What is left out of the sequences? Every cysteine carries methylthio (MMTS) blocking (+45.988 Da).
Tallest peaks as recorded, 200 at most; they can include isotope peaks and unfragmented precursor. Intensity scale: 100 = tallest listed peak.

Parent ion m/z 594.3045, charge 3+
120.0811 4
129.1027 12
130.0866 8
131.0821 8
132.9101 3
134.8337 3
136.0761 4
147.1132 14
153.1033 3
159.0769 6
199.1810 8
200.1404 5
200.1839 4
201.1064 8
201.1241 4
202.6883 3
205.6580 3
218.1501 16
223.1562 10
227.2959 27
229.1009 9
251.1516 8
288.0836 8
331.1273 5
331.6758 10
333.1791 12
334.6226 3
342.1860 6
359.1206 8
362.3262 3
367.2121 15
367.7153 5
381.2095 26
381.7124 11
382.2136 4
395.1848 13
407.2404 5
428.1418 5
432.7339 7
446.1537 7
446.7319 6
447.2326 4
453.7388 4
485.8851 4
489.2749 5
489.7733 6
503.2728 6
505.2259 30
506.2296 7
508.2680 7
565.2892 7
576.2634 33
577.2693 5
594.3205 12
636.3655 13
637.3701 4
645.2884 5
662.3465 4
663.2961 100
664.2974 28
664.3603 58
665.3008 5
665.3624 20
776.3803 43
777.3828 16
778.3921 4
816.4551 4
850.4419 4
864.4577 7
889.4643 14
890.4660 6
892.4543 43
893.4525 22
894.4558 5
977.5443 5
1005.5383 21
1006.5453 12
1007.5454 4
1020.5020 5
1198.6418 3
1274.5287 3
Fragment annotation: 147.1132 (y1 +K), 218.1501 (y2 +A), 333.1791 (y3 +D), 505.2259 (y5 +GD), 576.2634 (y6 +A), 663.2961 (y7 +S), 776.3803 (y8 +I), 889.4643 (y9 +L), 1020.5020 (y10 +M), 395.1848 (b3 +WAH), 508.2680 (b4 +L), 565.2892 (b5 +G), 664.3603 (b6 +V), 381.2095 (b7^2 +P), 892.4543 (b8 +M), 446.7319 (b8^2), 1005.5383 (b9 +L), 503.2728 (b9^2), 129.1027 (y1-H2O), 130.0866 (y1-NH3), 200.1404 (y2-H2O), 201.1241 (y2-NH3), 645.2884 (y7-H2O), 636.3655 (a6), 864.4577 (a8), 977.5443 (a9), 131.0821 (SA-CO internal), 159.0769 (SA internal), 201.1064 (PM-CO internal), 223.1562 (HL-CO internal), 229.1009 (PM internal), 251.1516 (HL internal), 288.0836 (GDD internal), 331.1273 (SAGD internal), 342.1860 (PML internal), 359.1206 (AGDD internal), 407.2404 (HLGV internal), 381.7124 (b7^2 M+1), 382.2136 (b7^2 M+2), 447.2326 (b8^2 M+1), 506.2296 (y5 M+1), 577.2693 (y6 M+1), 637.3701 (a6 M+1), 664.2974 (y7 M+1), 665.3008 (y7 M+2), 665.3624 (b6 M+1), 777.3828 (y8 M+1), 778.3921 (y8 M+2), 890.4660 (y9 M+1), 893.4525 (b8 M+1), 894.4558 (b8 M+2), 1006.5453 (b9 M+1), 1007.5454 (b9 M+2)
Proposed peptide: WAHLGVPMLISAGDDAK
Confidence: almost certain
Precursor error: -3.4 ppm | Share of listed intensity explained: 82% | Bond coverage: 13 of 16 | Order not fixed by the main ion series: W1-H3, G13-D14

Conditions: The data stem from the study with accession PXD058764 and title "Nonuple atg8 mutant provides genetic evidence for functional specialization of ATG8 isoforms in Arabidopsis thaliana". The analysed material came from Arabidopsis thaliana. The study tests whether the nine ATG8 isoforms of Arabidopsis thaliana have specialised functions, using a nonuple atg8 mutant complemented with single isoforms. Proximity labelling proteomics (TurboID fused to ATG8A or ATG8H, with TurboID alone as control) in seedlings under nitrogen starvation or control medium identifies isoform-specific interactors. The sample: strain: Col-0; material: seedlings, 7-day-old; extract: streptavidin pull-down of biotinylated proteins, on-bead trypsin digest. The digesting enzyme was trypsin. Recorded with HCD fragmentation (instrument: Orbitrap Exploris 480).